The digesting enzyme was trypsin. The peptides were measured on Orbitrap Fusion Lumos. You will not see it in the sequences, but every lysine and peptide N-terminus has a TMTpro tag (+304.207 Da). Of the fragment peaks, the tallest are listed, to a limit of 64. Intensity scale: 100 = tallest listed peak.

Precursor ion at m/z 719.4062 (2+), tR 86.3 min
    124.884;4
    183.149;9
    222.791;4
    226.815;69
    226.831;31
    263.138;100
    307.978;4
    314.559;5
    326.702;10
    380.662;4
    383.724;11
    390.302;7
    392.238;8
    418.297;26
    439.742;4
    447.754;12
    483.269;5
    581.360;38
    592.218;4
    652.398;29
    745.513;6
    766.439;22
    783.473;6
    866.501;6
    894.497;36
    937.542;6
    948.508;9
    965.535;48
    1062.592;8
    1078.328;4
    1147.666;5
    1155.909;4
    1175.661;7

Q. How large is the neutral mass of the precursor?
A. Result 1436.798 Da; calc: (m/z − 1.00728) × 2.

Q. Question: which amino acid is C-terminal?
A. Phenylalanine (F)

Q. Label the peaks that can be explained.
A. 263.138 y2 +PF | 418.297 b1 +L | 581.360 b2 +Y | 652.398 b3 +A | 766.439 b4 +N | 894.497 b5 +Q | 965.535 b6 +A | 1062.592 b7 +P | 1175.661 b8 +I | 948.508 b6-NH3 | 390.302 a1 | 866.501 a5 | 937.542 a6

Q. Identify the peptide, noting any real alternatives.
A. LYANQAPIPF (99%)